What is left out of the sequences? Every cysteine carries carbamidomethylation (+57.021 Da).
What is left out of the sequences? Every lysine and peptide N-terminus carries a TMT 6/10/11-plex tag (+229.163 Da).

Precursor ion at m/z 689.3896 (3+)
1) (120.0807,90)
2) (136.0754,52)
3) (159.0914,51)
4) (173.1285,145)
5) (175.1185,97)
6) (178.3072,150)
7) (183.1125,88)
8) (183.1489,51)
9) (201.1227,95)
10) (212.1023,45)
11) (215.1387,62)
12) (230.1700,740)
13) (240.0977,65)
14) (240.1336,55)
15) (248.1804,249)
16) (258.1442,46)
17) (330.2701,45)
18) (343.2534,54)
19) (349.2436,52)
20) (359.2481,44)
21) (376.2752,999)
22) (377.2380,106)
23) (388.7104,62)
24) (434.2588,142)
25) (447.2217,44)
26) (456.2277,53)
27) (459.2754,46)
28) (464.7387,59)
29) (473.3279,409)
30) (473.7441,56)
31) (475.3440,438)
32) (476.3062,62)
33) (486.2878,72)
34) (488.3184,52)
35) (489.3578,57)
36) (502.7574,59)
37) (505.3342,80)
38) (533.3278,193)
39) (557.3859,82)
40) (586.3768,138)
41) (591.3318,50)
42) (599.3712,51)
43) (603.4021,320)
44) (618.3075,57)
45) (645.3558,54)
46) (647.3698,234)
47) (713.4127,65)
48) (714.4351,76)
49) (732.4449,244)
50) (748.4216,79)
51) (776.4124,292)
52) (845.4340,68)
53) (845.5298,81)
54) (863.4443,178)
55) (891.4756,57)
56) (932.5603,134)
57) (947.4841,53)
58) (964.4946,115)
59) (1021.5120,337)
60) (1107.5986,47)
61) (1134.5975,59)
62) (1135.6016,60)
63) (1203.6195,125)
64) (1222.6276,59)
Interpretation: FGVNESTGLSLEQVK
Reliability: 99%
PTMs: only the fixed ones | Elemental formula: C86[13C]8H154N20[15N]2O29 | Monoisotopic mass: 2065.1461 Da | Precursor error: +0.4 ppm | Share of listed intensity explained: 70% | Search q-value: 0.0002 | Protein: Sarcoplasmic/endoplasmic reticulum calcium ATPase 2 (Atp2a2, O55143) | Residues: 16-30 | Protein's organism: Mus musculus | Residues the ladder does not order: none
Marked peaks: immonium F 120.08, internal LS-CO 173.13, internal LS-H2O 183.11, internal LS 201.12, intact tag 230.17, internal GLS-H2O 240.13, internal GLS 258.14, a1 349.24, y1-NH3 359.25, y1 376.28, b1 377.24, b2 434.26, y2 475.34, a3 505.33, b3 533.33, y3-NH3 586.38, y3 603.40, b4 647.37, y4-H2O 714.44, y4 732.44, a5 748.42, b5 776.41, b6-H2O 845.43, y5 845.53, b6 863.44, y6 932.56, b7 964.49, b8 1021.51, b9 1134.60, b9+i 1135.60, b10-H2O 1203.62

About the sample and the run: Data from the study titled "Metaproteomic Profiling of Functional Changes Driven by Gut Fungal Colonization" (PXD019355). Material from Mus musculus was analysed. Sample conditions: material: jejunal tissue. The protease here was trypsin. Instrument used: Orbitrap Fusion Lumos. Fragmentation used: HCD.